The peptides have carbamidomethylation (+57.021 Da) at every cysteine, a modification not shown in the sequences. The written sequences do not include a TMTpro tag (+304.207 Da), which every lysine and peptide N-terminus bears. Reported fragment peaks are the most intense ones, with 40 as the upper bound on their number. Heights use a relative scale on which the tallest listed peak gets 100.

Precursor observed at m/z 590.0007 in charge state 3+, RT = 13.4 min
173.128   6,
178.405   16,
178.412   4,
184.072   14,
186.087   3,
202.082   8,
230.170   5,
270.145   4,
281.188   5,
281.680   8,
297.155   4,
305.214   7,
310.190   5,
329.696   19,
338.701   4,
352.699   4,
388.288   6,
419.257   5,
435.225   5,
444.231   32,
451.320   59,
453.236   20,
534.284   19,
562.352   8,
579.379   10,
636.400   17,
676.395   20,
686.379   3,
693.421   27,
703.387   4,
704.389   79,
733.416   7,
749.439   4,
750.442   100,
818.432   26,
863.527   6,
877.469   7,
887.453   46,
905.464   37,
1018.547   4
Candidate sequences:
  GGDGINSIGGGQK	firm, 99%
Modified residues: only the fixed ones
Chemical formula: C62[13C]14H128N18[15N]4O25
Monoisotopic mass: 1766.9772 Da
Precursor mass error: +1.7 ppm
Bonds covered: 10 of 12
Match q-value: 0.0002
From protein: Procollagen-lysine,2-oxoglutarate 5-dioxygenase 2 (PLOD2, O00469)
Residues: 77-89
Order not shown by the fragments: G1-G2, G4-I5
Annotation: 184.072 = int NS-H2O | 186.087 = int GQ | 202.082 = int NS | 281.680 = y2-NH3++ | 305.214 = intact tag | 310.190 = y3-NH3++ | 338.701 = y4-NH3++ | 419.257 = b2 | 451.320 = y1 | 534.284 = b3 | 562.352 = y2-NH3 | 579.379 = y2 | 636.400 = y3 | 676.395 = y4-NH3 | 686.379 = b5-H2O | 693.421 = y4 | 704.389 = b5 | 733.416 = y5-NH3 | 750.442 = y5 | 818.432 = b6 | 863.527 = y6 | 877.469 = a7 | 887.453 = b7-H2O | 905.464 = b7 | 1018.547 = b8

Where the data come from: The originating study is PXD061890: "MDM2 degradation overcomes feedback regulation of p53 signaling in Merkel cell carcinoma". Sample source (organism): Homo sapiens. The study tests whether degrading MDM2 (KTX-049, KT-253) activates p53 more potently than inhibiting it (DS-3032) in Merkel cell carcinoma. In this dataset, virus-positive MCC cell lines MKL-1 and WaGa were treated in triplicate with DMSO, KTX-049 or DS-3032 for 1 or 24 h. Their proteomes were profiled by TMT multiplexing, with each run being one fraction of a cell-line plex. Enzyme used for proteolysis: trypsin. Measured on Orbitrap Fusion Lumos (HCD).